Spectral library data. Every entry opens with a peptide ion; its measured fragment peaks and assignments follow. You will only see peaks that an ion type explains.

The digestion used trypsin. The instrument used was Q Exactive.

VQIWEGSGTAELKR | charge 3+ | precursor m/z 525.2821
159.091,0.60 "Imm-W"
175.119,0.90 "y1"
200.140,0.15 "a2"
211.108,0.23 "b2-NH3"
228.134,0.45 "b2"
616.378,0.13 "y5"
774.446,0.12 "y7"
861.479,0.10 "y8"
918.496,1.00 "y9"
1047.541,0.53 "y10"
Confidence in the match: confident, 99%

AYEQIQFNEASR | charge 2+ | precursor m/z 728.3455
158.092,0.14 "y1-NH3"
175.119,0.23 "y1"
207.112,0.73 "a2"
214.155,0.07 "int QI-CO"
235.107,0.29 "b2"
240.098,0.28 "int EQ-H2O"
242.148,0.08 "int QI"
258.109,0.08 "int EQ"
333.188,0.10 "y3"
364.149,0.08 "b3"
576.268,0.14 "y5"
723.341,0.95 "y6"
833.387,0.15 "y7-H2O"
834.375,0.29 "y7-NH3"
851.397,1.00 "y7"
964.481,0.53 "y8"
1075.517,0.12 "y9-NH3"
1092.547,0.15 "y9"
Confidence in the match: confident, 99%

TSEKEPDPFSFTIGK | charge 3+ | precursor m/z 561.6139
161.092,0.27 "a2"
171.075,0.17 "b2-H2O"
171.112,0.23 "int IG"
187.143,0.24 "int TI-CO"
189.086,0.27 "b2"
204.134,0.54 "y2"
207.113,0.57 "int FS-CO"
213.085,0.19 "int PD"
215.139,0.19 "int TI"
235.108,0.37 "int FS"
240.133,0.51 "int EK-H2O"
258.144,0.27 "int EK"
317.219,0.30 "y3"
318.147,0.37 "int SFT-H2O"
332.160,0.18 "int PFS"
336.155,0.29 "int SFT"
418.266,0.37 "y4"
474.216,0.10 "int SEKE"
557.252,0.26 "b5-H2O"
565.334,0.12 "y5"
575.263,0.52 "b5"
652.365,1.00 "y6"
672.323,0.10 "b6"
769.335,0.10 "b7-H2O"
787.345,0.39 "b7"
799.429,0.27 "y7"
896.489,0.40 "y8"
1108.559,0.10 "y10"
Confidence in the match: confident, 99%